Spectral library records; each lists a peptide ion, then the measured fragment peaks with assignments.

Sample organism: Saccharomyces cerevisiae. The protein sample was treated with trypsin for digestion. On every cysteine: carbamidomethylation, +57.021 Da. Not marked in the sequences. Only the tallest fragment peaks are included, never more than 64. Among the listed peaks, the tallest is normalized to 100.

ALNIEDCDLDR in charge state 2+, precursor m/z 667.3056
243.13  3 [internal IE]
281.16  4 [b3-H2O]
299.17  45 [b3]
302.20  3
368.15  3
372.16  3
384.26  20 [a4]
396.18  3
403.23  5 [y3]
412.26  9 [b4]
428.22  4
443.23  3
454.20  4
461.68  4 [y7^2+]
492.68  3
520.23  4
524.22  3
534.22  3
541.30  7 [b5]
552.27  4
557.35  3
558.23  7
560.78  4
567.23  4
567.74  3
569.27  3
577.26  6
584.52  3
588.26  3
596.31  3
597.27  4
601.75  4
641.68  5
658.30  12 [precursor-H2O^2+]
658.36  4
658.82  3
661.99  3
669.27  3
676.32  3
678.28  18 [y5]
696.27  3
735.29  3
748.34  2
778.37  4
793.31  56 [y6]
818.40  4
834.37  3
834.40  20
896.36  3
922.36  100 [y7]
923.29  3
933.44  3
934.38  3
934.47  16
948.43  2
950.43  9
1036.43  4
1036.57  3
1123.56  3
1149.44  3
1149.48  49 [y9]
1262.57  12 [y10]
1315.60  19
1333.61  35 [precursor]
How sure: very strong, 99%

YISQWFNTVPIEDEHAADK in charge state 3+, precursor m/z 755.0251
249.16  13 [a2]
250.16  22
279.14  13
312.19  9
334.15  13
340.19  14 [internal PIE]
346.17  16 [b3-H2O]
355.18  20
385.15  13
399.71  32
402.18  17
403.18  10
445.18  13
446.16  19
457.22  11
460.67  14
462.23  9 [internal FNTV]
478.22  12
493.24  13
520.74  20
521.25  17
535.27  9
547.27  10
557.19  12
561.27  30
562.76  44 [y10^2+]
563.27  48 [y10^2+ iso1]
585.60  16
598.79  10
610.06  13
613.30  9
634.04  9
640.31  14
662.82  11 [y12^2+]
665.29  14
678.33  13 [b5]
679.28  10
703.28  12
711.82  15
720.34  19
764.34  17
785.36  9 [y7]
793.87  10
794.88  25
825.39  14 [b6]
845.39  8
869.40  14
878.41  22
881.39  9
886.41  22 [y15^2+]
886.90  15
893.44  12
914.39  14 [y8]
922.41  13 [b7-NH3]
950.45  9 [y16^2+]
950.48  17
959.86  9
979.41  9
984.97  9 [y17-H2O^2+]
1001.97  9
1008.45  10
1122.54  9 [b9-NH3]
1124.52  55 [y10]
1986.92  100 [y17]
How sure: very strong, 99%

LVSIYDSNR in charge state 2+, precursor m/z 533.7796
249.12  4
277.12  1
282.18  5 [b3-H2O]
288.20  2
289.16  4 [y2]
300.19  7 [b3]
332.09  1
352.62  1
359.16  1 [y3-NH3]
376.19  14 [y3]
376.22  1
385.23  1
390.19  1
390.71  1
395.26  2 [b4-H2O]
395.27  2
397.21  1
402.25  2
404.74  1
411.70  1
426.24  1
441.24  3
472.15  1
477.24  2 [y8^2+]
477.75  2
482.22  1
491.22  18 [y4]
510.25  1
513.28  1
526.29  2
530.30  2
537.19  1
537.20  2
566.24  1
576.25  1
596.31  1
600.33  8
621.24  1
636.26  3 [y5-H2O]
654.25  1
654.28  57 [y5]
657.37  2
659.34  6
677.34  2
701.38  3
719.30  1
742.45  1
767.36  15 [y6]
774.36  2
790.36  2
790.38  16
792.37  1
798.43  10
824.39  1
836.39  4 [y7-H2O]
839.40  3
854.40  100 [y7]
864.39  1
899.49  8
919.42  2
920.43  3
922.40  2
953.46  7 [y8]
965.52  1
How sure: very strong, 99%

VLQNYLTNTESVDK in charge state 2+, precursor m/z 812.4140
243.11  3
341.22  9 [b3]
373.24  3
377.18  6
389.14  11
406.16  4
407.17  4
410.24  3
414.20  8
438.23  18 [b4-NH3]
448.25  5 [y4]
455.26  5 [b4]
519.25  4 [internal LQNY]
547.25  5
568.34  6
573.30  6
577.28  5 [y5]
579.28  5
583.29  5
590.32  4
590.33  5
601.31  7 [b5-NH3]
604.35  3
618.32  32 [b5]
635.30  3
636.26  4
643.81  4
651.36  5
658.27  4
660.37  4
667.81  5
668.83  5
686.33  5
687.80  4
688.83  3
697.32  12 [y12-H2O^2+]
697.84  15 [y12-NH3^2+]
704.41  6
706.34  12 [y12^2+]
706.81  4
708.40  6
714.36  4
714.87  4
715.31  5
716.40  5
720.35  4
725.83  7
731.40  3 [b6]
763.38  4
767.87  4
777.39  7
782.38  5
792.37  21 [y7]
794.91  5
795.39  6
796.39  7
805.37  6
833.44  4
893.42  28 [y8]
986.45  4
1006.51  23 [y9]
1094.55  5
1607.80  17
1623.82  100 [precursor]
How sure: very strong, 99%

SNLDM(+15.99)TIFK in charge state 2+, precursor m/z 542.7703
246.15  7
270.15  9
294.18  32 [y2]
308.20  6
314.20  6
336.15  5
364.12  8 [internal DM(+15.99)T]
373.16  6
394.06  5
395.16  8
395.19  5
407.26  5 [y3]
413.17  10 [b4-NH3]
442.23  10 [y7^2+]
446.13  5
447.23  5
459.18  9
459.20  13
477.20  5 [internal LDM(+15.99)T]
481.24  13
485.24  6
491.30  6
493.75  6
496.19  5
496.21  6
499.25  20 [y8^2+]
502.77  6
508.32  16 [y4]
511.28  5
516.74  6
524.34  5
525.25  5
533.77  10
559.21  10
572.27  5
577.23  5 [b5]
591.35  13
596.26  7
617.22  9
625.23  8
643.24  15
645.30  6
655.35  50 [y5]
657.35  8
660.26  6 [b6-H2O]
664.82  7
678.27  5 [b6]
706.37  26 [y6-CH4SO]
707.38  20
728.31  11
736.34  6
755.32  13
766.34  6
770.33  7
770.37  100 [y6]
774.31  5
819.45  18 [y7-CH4SO]
883.46  91 [y7]
894.45  6
898.40  6
916.48  9
1008.47  28
1066.50  24
1084.54  12 [precursor]
How sure: very strong, 99%